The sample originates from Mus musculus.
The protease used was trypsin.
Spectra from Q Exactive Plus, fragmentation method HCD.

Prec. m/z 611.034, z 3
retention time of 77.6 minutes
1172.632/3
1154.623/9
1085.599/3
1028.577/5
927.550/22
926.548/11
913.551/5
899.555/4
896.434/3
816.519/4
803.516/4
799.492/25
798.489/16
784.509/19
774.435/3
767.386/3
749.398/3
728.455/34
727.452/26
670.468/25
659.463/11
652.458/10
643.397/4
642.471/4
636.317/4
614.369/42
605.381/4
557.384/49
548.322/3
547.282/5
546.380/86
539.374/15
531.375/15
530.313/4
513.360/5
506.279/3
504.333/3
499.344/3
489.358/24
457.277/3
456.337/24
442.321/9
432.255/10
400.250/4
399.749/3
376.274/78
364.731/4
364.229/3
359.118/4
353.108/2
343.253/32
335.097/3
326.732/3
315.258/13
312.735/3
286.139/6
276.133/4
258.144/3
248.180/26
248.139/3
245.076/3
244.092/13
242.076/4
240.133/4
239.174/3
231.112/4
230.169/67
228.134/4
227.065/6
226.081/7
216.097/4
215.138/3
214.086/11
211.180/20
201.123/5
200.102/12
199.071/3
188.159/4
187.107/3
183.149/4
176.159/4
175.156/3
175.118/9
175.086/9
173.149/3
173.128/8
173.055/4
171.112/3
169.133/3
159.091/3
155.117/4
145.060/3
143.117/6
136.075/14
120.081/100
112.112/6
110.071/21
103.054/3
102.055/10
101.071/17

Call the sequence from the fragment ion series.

Given a precursor m/z of 611.034 and a charge of 3+, the neutral mass equals 1830.080 Da.

y ladder, starting at 19.018 for water plus a proton, read from the C-terminus:
y1 376.274: +357.256 = K(+229.16)
y2 489.358: +113.084 = L/I
y3 546.380: +57.022 = G
y4 659.463: +113.083 = L/I
y6 803.516: +144.053 = maybe G + S; order not shown
From the last y ion to the whole peptide (MH+): 1027.57 = an unassigned stretch

Series: b; read from: N-terminus; start: a proton (1.007):
b1 343.253: +342.246 = L/I with the terminal +229.16
b2 456.337: +113.084 = L/I
b3 557.384: +101.047 = T
b4 670.468: +113.084 = L/I
b5 784.509: +114.041 = N
b6 913.551: +129.042 = E
b7 1028.577: +115.026 = D
b8 1085.599: +57.022 = G
b9 1172.632: +87.033 = S

Matched peptide: (tmt)-ILTINEDGSLGLK(tmt). Calculated mass: 1830.087 Da. Telling L from I takes more than these masses.

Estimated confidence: high, 99%
Interpreted peaks: 376.274 -> y1; 489.358 -> y2; 546.380 -> y3; 659.463 -> y4; 803.516 -> y6; 343.253 -> b1; 456.337 -> b2; 557.384 -> b3; 670.468 -> b4; 784.509 -> b5; 913.551 -> b6; 1028.577 -> b7; 1085.599 -> b8; 1172.632 -> b9; 539.374 -> b3-H2O; 652.458 -> b4-H2O; 1154.623 -> b9-H2O; 315.258 -> a1; 642.471 -> a4; 240.133 -> internal-GSL-H2O; 258.144 -> internal-GSL; 359.118 -> internal-NED; 102.055 -> imm. E; 230.169 -> tag ion